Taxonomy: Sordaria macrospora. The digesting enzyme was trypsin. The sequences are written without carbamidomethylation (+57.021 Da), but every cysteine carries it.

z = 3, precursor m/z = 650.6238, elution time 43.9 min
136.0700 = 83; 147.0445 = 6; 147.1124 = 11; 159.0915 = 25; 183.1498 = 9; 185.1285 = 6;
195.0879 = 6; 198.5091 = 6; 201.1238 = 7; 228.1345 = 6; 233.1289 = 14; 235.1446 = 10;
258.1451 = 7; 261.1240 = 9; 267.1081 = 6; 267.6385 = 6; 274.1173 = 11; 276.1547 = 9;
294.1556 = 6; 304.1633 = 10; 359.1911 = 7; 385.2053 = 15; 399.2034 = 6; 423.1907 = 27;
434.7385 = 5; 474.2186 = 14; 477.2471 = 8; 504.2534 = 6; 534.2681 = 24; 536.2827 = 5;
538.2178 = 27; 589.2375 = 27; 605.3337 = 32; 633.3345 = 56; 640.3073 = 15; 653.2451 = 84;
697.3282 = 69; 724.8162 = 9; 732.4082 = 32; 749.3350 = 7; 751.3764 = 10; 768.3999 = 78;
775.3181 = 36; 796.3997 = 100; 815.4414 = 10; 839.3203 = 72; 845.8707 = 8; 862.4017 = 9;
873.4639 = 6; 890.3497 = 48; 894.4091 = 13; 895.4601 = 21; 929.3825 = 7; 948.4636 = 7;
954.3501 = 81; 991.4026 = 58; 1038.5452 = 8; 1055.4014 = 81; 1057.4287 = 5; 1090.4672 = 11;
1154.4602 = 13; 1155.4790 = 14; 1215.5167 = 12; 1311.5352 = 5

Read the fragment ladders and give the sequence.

The uncharged mass of the precursor at m/z 650.6238 (3+) is 1948.850 Da.

In the y series, reading runs from the C-terminus and begins at water plus a proton (19.018):
y1 147.1124: +128.0946 = K
y2 276.1547: +129.0423 = E
y3 423.1907: +147.0360 = M(+15.99)
y4 538.2178: +115.0271 = D
y5 653.2451: +115.0273 = D
y6 839.3203: +186.0752 = W
y7 954.3501: +115.0298 = tentatively D
y8 1055.4014: +101.0513 = T
y9 1154.4602: +99.0588 = V
Remainder from the last y ion to MH+: 795.40 = a gap, not read here

The b-ion series, read from the N-terminus, with a start of 1.007 (one proton):
b2 261.1240: +260.1167 = a gap that may be L/I + M(+15.99), or P + Y (this step gives no order)
b(n) 640.3073: +379.1833 = a gap, not read here
b(n) 697.3282: +57.0209 = G
b(n) 796.3997: +99.0715 = V
b(n) 895.4601: +99.0604 = V

What the steps support is <260.1167><379.1833>GVVT<115.0298>WDDM[Oxidation]EK; they leave the rest open.

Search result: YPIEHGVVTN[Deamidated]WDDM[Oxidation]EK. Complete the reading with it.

YP accounts for the 260.1167 gap (calc. 260.116).
IEH accounts for the 379.1833 gap (calc. 379.186).
N[Deamidated] accounts for the 115.0298 gap (calc. 115.027).
Peptide mass: 1948.851 Da (calculated).

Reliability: confident, 99%
Interpreted peaks: 147.1124 (y(1)) | 159.0915 (imm. W) | 195.0879 (int(HG)) | 201.1238 (int(VT)) | 233.1289 (a(2)) | 258.1451 (y(2)-H2O) | 261.1240 (b(2)) | 267.1081 (int(EH)) | 276.1547 (y(2)) | 294.1556 (int(HGV)) | 359.1911 (y(3)-CH4SO) | 423.1907 (y(3)) | 474.2186 (y(4)-CH4SO) | 477.2471 (int(PIEH)) | 534.2681 (int(PIEHG)) | 538.2178 (y(4)) | 633.3345 (int(PIEHGV)) | 640.3073 (b(5)) | 653.2451 (y(5)) | 697.3282 (b(6)) | 768.3999 (a(7)) | 796.3997 (b(7)) | 839.3203 (y(6)) | 890.3497 (y(7)-CH4SO) | 895.4601 (b(8)) | 954.3501 (y(7)) | 991.4026 (y(8)-CH4SO) | 1055.4014 (y(8)) | 1090.4672 (y(9)-CH4SO) | 1154.4602 (y(9))